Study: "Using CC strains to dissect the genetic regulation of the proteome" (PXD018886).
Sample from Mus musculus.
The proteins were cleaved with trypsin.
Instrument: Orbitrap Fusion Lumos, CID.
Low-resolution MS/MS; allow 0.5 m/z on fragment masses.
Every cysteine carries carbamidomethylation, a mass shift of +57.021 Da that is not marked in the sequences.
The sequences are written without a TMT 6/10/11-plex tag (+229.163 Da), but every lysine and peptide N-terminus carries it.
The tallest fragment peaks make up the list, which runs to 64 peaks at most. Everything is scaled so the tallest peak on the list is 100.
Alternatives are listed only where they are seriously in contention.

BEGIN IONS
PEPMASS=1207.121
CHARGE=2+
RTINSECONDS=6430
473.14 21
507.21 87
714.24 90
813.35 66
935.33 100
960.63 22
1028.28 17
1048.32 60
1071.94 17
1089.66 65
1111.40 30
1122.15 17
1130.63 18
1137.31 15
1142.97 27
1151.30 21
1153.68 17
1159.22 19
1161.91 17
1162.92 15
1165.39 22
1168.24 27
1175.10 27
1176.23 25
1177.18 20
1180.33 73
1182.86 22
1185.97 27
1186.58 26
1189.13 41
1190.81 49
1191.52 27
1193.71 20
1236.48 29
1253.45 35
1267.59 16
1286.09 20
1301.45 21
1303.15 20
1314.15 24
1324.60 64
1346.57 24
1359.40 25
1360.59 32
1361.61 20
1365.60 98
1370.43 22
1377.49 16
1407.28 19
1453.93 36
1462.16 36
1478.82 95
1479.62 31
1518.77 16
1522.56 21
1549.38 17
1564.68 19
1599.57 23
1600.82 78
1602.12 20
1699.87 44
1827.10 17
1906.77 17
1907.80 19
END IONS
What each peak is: 507.21 -> y2, 935.33 -> y6, 1048.32 -> y7, 1324.60 -> y9, 1453.93 -> y10, 1600.82 -> y11, 1699.87 -> y12, 1028.28 -> y15++, 473.14 -> b2, 714.24 -> b4, 813.35 -> b5, 960.63 -> b6, 1089.66 -> b7, 1236.48 -> b8, 1365.60 -> b9, 1478.82 -> b10, 1906.77 -> b14, 1479.62 -> b10 M+1, 1907.80 -> b14 M+1
Likeliest peptide: ENIQVFEFELPSEDMK (prob. 99%)
Elemental formula: C103[13C]8H171N21[15N]2O34S; Theoretical neutral mass: 2412.2289 Da; Intensity explained: 49%; From protein: Aldo-keto reductase family 1, member C19 (Akr1c19, G3X9Y6); Neutral mass: 2412.227 Da; Order taken from the database: I3-Q4, P11-D14, M15-K16